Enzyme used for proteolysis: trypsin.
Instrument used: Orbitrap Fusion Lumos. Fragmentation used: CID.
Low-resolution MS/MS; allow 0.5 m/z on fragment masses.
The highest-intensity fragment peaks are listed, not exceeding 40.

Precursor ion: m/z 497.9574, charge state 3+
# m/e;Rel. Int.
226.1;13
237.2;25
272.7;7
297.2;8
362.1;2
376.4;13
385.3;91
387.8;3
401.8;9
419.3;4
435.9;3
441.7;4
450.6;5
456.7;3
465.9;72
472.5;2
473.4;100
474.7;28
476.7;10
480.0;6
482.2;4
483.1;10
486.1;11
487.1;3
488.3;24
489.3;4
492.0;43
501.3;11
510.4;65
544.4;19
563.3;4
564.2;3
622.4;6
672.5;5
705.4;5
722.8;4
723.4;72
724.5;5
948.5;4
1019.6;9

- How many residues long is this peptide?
  The peptide is 10 residues long.

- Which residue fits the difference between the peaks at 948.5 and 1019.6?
  The spacing of 71.1 matches alanine (A), whose residue mass is 71.0.

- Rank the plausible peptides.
  (tmt)-GATYTPQAPK(tmt)
Estimated probability: 99%

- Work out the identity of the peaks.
  237.2 (y2²⁺) | 272.7 (y3²⁺) | 376.4 (y1) | 385.3 (y5²⁺) | 401.8 (b6-H2O²⁺) | 435.9 (y6²⁺) | 465.9 (b7-H2O²⁺) | 473.4 (y2) | 474.7 (b7²⁺) | 492.0 (precursor-H2O³⁺) | 501.3 (b8-H2O²⁺) | 510.4 (b8²⁺) | 544.4 (y3) | 622.4 (b4) | 672.5 (y4) | 705.4 (b5-H2O) | 723.4 (b5) | 724.5 (b5 iso1) | 948.5 (b7) | 1019.6 (b8)

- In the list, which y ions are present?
  y1, y2, y3, y4, y5 and y6.